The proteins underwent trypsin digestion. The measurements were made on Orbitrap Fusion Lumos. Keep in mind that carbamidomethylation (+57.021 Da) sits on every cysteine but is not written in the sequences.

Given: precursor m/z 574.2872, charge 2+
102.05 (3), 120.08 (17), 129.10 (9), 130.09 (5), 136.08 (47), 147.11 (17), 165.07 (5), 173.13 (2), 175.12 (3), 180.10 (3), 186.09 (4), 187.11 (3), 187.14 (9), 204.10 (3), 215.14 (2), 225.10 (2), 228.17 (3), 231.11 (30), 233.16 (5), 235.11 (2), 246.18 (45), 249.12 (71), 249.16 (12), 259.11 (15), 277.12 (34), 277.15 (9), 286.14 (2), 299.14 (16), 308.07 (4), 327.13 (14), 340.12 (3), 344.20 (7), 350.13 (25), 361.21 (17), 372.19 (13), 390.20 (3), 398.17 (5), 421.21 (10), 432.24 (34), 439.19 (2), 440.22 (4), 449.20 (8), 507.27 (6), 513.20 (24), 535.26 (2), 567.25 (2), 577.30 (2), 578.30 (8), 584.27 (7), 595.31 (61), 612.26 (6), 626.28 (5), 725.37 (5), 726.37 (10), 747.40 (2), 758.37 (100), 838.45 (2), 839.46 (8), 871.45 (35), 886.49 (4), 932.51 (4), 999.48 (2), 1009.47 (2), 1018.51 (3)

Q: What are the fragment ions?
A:
m/z 147.11: y1 +K
m/z 246.18: y2 +V
m/z 361.21: y3 +D
m/z 432.24: y4 +A
m/z 595.31: y5 +Y
m/z 758.37: y6 +Y
m/z 871.45: y7 +I
m/z 1018.51: y8 +F
m/z 277.12: b2 +EF
m/z 390.20: b3 +I
m/z 129.10: y1-18
m/z 130.09: y1-17
m/z 228.17: y2-18
m/z 577.30: y5-18
m/z 259.11: b2-18
m/z 372.19: b3-18
m/z 535.26: b4-18
m/z 102.05: a1
m/z 249.12: a2
m/z 235.11: int. YA
m/z 249.16: int. IY-28
m/z 277.15: int. IY
m/z 286.14: int. ADV
m/z 299.14: int. YY-28
m/z 327.13: int. YY
m/z 350.13: int. YAD
m/z 398.17: int. YYA
m/z 440.22: int. IYY
m/z 449.20: int. YADV
m/z 513.20: int. YYAD
m/z 120.08: imm(F)
m/z 136.08: imm(Y)

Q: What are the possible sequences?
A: EFIYYADVK (99%)

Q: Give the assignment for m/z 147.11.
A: Ion y1 is the peak at m/z 147.11: the last residue (K), charge 1+.

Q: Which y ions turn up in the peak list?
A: y1, y2, y3, y4, y5, y6, y7 and y8.

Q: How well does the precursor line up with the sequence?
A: +0.1 ppm, based on a calculated m/z of 574.2871.

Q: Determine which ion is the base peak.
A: The signal at m/z 758.37 is annotated y6: the last 6 residues (YYADVK), charge 1+.